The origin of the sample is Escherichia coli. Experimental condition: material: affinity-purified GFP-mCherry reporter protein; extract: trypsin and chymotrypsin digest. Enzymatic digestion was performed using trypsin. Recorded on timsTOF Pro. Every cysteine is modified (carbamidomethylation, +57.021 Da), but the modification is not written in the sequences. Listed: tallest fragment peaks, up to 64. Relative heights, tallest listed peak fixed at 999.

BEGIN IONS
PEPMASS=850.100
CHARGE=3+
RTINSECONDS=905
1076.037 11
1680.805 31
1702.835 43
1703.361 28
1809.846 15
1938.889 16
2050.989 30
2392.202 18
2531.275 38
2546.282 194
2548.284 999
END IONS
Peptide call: [Carbamyl]-ILEVLQEPDNHHVSAEDLYKR
Estimated probability: 35%
Alternatives: anything else [65%]
Marked peaks: 1680.805 -> y14, 1809.846 -> y15, 2050.989 -> y17, 2392.202 -> y20, 2548.284 -> p